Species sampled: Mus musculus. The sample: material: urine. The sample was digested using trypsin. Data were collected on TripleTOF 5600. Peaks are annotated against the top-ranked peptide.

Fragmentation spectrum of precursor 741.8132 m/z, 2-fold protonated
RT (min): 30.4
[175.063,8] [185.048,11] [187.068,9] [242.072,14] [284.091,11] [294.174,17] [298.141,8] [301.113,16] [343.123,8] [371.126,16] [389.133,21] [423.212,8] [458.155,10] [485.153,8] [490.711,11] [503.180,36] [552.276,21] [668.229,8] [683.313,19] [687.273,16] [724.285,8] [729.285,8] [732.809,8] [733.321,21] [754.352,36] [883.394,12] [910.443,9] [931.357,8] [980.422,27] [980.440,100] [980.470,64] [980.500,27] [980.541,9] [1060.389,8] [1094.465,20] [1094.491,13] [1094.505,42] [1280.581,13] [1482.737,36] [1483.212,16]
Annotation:
- 552.276: y4+
- 683.313: y5+
- 754.352: y6+
- 883.394: y7+
- 980.440: y8+
- 1094.491: y9+
- 389.133: b4+
- 503.180: b5+
- 729.285: b7+
- 931.357: b9+
- 1060.389: b10+
- 371.126: b4-H2O+
- 732.809: prec-H2O++
- 298.141: internal PEA
- 687.273: internal PEAMEE
Candidate sequences:
#1 DSGENPEAMEEFK | confident
Theoretical neutral mass: 1481.5980 Da; Precursor mass error: +9.3 ppm; Cleavages seen: 7 of 12; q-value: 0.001; Species: Mus musculus; Stretches of unproven order: D1-E4, E11-K13